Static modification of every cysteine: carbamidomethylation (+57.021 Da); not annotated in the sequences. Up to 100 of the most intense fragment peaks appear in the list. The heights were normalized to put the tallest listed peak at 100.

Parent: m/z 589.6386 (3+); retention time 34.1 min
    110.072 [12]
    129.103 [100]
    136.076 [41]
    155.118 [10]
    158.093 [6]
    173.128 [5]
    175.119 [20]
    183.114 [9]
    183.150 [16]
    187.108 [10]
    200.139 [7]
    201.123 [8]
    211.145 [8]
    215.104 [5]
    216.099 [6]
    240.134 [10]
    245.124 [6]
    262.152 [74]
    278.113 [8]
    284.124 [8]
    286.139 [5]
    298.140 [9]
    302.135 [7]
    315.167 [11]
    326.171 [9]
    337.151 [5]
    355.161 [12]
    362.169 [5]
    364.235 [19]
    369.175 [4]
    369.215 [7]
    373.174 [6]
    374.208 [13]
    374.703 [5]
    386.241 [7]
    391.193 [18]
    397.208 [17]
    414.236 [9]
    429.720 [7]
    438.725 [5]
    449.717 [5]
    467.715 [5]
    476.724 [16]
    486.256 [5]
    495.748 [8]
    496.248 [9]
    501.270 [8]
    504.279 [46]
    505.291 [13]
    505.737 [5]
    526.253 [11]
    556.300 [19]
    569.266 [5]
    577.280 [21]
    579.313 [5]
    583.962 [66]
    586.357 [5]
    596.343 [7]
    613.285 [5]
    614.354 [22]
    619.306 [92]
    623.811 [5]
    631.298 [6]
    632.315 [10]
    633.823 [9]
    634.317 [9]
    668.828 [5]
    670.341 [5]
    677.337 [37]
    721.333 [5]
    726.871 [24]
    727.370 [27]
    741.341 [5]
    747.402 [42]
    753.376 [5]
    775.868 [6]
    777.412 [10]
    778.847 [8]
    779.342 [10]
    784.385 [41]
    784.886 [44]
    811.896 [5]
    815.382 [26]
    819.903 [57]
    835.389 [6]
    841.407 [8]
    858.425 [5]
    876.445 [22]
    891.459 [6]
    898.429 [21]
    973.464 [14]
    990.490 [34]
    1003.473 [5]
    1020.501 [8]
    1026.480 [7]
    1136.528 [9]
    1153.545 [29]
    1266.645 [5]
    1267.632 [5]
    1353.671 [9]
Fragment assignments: 175.119 -> y1 +R | 262.152 -> y2 +S | 391.193 -> y3 +E | 504.279 -> y4 +I | 619.306 -> y5 +D | 747.402 -> y6 +K | 374.208 -> y6^2 | 876.445 -> y7 +E | 438.725 -> y7^2 | 990.490 -> y8 +N | 495.748 -> y8^2 | 1153.545 -> y9 +Y | 577.280 -> y9^2 | 1266.645 -> y10 +L | 633.823 -> y10^2 | 1353.671 -> y11 +S | 677.337 -> y11^2 | 726.871 -> y12^2 +V | 784.385 -> y13^2 +D | 819.903 -> y14^2 +A | 200.139 -> b2 +KA | 315.167 -> b3 +D | 414.236 -> b4 +V | 501.270 -> b5 +S | 614.354 -> b6 +L | 777.412 -> b7 +Y | 891.459 -> b8 +N | 1020.501 -> b9 +E | 632.315 -> b11^2 +KD | 753.376 -> b13^2 +IE | 158.093 -> y1-17 | 245.124 -> y2-17 | 429.720 -> y7-18^2 | 973.464 -> y8-17 | 1136.528 -> y9-17 | 668.828 -> y11-17^2 | 775.868 -> y13-17^2 | 183.114 -> b2-17 | 298.140 -> b3-17 | 397.208 -> b4-17 | 596.343 -> b6-18 | 1003.473 -> b9-17 | 386.241 -> a4 | 586.357 -> a6 | 583.962 -> parent-17^3 | 173.128 -> int SL-28 | 187.108 -> int VS | 201.123 -> int SL | 215.104 -> int DV | 278.113 -> int YN | 284.124 -> int DVS-18 | 286.139 -> int ADV | 302.135 -> int DVS | 355.161 -> int EKD-18 | 373.174 -> int EKD | 486.256 -> int EKDI | 136.076 -> imm(Y) | 496.248 -> y8^2 iso1 | 727.370 -> y12^2 iso1 | 784.886 -> y13^2 iso1
Plausible peptides:
* KADVSLYNEKDIESR 0.99
Intensity explained: 71% | Cleavages seen: 14 of 14 | Protein's organism: Homo sapiens

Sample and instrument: This sample is of Homo sapiens origin. The protein sample was treated with trypsin for digestion. MS2 fragmentation method: HCD.